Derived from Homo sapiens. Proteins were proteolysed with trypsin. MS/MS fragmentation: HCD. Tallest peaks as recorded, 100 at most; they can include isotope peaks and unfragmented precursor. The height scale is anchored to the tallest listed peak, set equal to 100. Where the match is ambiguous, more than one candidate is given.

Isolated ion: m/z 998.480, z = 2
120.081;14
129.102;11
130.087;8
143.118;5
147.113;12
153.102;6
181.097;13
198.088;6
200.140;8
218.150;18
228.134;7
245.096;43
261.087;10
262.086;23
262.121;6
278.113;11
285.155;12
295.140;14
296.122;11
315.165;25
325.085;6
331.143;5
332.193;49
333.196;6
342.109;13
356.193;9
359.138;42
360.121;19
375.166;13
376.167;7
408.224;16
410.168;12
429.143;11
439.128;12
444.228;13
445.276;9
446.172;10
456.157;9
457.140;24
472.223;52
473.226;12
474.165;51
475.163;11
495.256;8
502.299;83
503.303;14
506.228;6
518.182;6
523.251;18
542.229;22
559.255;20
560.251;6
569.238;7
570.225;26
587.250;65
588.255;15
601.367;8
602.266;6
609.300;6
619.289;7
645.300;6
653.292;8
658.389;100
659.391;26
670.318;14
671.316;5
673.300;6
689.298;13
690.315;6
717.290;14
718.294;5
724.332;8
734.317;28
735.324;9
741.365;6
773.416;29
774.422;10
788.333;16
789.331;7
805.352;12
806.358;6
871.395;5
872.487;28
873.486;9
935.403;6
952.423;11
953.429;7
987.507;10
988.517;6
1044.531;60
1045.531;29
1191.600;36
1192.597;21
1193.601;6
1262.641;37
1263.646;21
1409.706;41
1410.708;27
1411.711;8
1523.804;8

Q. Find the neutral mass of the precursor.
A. That works out to 1994.945 Da: (m/z − 1.00728) × 2.

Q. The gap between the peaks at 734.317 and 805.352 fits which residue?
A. The step is 71.035; alanine (A) has residue mass 71.037 and matches it.

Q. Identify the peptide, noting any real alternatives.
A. DPM[Oxidation]NLFAFGDVDGVGINAK, confident, 99%

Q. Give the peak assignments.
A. y1 at 147.113; y2 at 218.150; y3 at 332.193; y4 at 445.276; y5 at 502.299; y6 at 601.367; y7 at 658.389; y8 at 773.416; y9 at 872.487; y10 at 987.507; y11 at 1044.531; y12 at 1191.600; y13 at 1262.641; y14 at 1409.706; b3 at 360.121; b4 at 474.165; b5 at 587.250; b6 at 734.317; b7 at 805.352; b8 at 952.423; y1-H2O at 129.102; y1-NH3 at 130.087; y2-H2O at 200.140; y3-NH3 at 315.165; b3-CH4SO at 296.122; b3-H2O at 342.109; b4-CH4SO at 410.168; b4-H2O at 456.157; b4-NH3 at 457.140; b5-CH4SO at 523.251; b5-H2O at 569.238; b5-NH3 at 570.225; b6-CH4SO at 670.318; b6-NH3 at 717.290; b7-NH3 at 788.333; b8-NH3 at 935.403; a4 at 446.172; a5 at 559.255; int NL at 228.134; int PM[Oxidation] at 245.096; int M[Oxidation]N at 262.086; int GIN at 285.155; int GINA at 356.193; int PM[Oxidation]N at 359.138; int PM[Oxidation]NL at 472.223; int PM[Oxidation]NLF at 619.289; immonium F at 120.081; y3 isotope at 333.196; int PM[Oxidation]NL isotope at 473.226; y5 isotope at 503.303; b5 isotope at 588.255; y7 isotope at 659.391; b6-CH4SO isotope at 671.316; b6-NH3 isotope at 718.294; b6 isotope at 735.324; y8 isotope at 774.422; b7-NH3 isotope at 789.331; b7 isotope at 806.358; y9 isotope at 873.486; b8 isotope at 953.429; y10 isotope at 988.517; y11 isotope at 1045.531; y12 isotope at 1192.597; y12 2nd isotope at 1193.601; y13 isotope at 1263.646; y14 isotope at 1410.708; y14 2nd isotope at 1411.711

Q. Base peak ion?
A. The ion at m/z 658.389 is y7, corresponding to the last 7 residues (GVGINAK), charge 1+.

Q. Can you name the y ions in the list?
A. y1, y2, y3, y4, y5, y6, y7, y8, y9, y10, y11, y12, y13 and y14.